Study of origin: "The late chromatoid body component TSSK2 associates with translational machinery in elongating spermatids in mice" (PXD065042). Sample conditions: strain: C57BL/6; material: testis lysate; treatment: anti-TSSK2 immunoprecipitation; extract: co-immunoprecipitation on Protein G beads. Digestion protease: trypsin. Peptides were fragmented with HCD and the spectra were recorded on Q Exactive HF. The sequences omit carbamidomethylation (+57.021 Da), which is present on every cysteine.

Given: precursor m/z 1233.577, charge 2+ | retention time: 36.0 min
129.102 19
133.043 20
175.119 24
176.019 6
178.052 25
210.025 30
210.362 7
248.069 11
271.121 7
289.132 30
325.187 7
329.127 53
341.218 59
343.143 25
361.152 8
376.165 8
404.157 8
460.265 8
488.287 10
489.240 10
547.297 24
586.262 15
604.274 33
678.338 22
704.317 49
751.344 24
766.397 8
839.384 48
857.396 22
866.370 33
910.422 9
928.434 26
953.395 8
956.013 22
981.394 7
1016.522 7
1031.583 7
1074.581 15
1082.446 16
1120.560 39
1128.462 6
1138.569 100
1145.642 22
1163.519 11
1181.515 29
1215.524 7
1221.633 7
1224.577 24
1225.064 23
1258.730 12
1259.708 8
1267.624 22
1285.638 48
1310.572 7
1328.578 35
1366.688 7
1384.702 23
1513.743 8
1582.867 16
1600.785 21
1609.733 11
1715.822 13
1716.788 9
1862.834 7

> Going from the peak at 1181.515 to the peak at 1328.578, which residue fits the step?
Subtraction gives 147.063, which matches the residue mass of phenylalanine (F) (147.068).

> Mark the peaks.
175.119 -> y1+; 460.265 -> y3+; 547.297 -> y4+; 857.396 -> y6+; 928.434 -> y7+; 1138.569 -> y9+; 1285.638 -> y10+; 1384.702 -> y11+; 1513.743 -> y12+; 1600.785 -> y13+; 1715.822 -> y14+; 361.152 -> b3+; 604.274 -> b5+; 751.344 -> b6+; 866.370 -> b7+; 953.395 -> b8+; 1082.446 -> b9+; 1181.515 -> b10+; 1328.578 -> b11+; 839.384 -> y6-H2O+; 910.422 -> y7-H2O+; 1120.560 -> y9-H2O+; 1221.633 -> y10-CH4SO+; 1267.624 -> y10-H2O+; 1366.688 -> y11-H2O+; 343.143 -> b3-H2O+; 586.262 -> b5-H2O+; 1310.572 -> b11-H2O+; 704.317 -> b12-H2O++; 1224.577 -> precursor-H2O++; 1225.064 -> precursor-NH3++; 248.069 -> internal SC; 289.132 -> internal CK; 376.165 -> internal SCK; 404.157 -> internal CKD; 133.043 -> imm(C(cam))

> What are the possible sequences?
LSCKDFDSEVFPIAYM[Oxidation]SWVR
P(correct): 99%

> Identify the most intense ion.
m/z 1138.569 = y9+; the last 9 residues (PIAYMSWVR), charge 1+.

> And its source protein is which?
Immunoglobulin heavy variable V15-2 (Ighv15-2, A0A0A6YX72), residues 39 to 58.

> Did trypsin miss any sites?
Missed sites: 1, after K4.

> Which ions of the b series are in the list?
b3, b5, b6, b7, b8, b9, b10 and b11.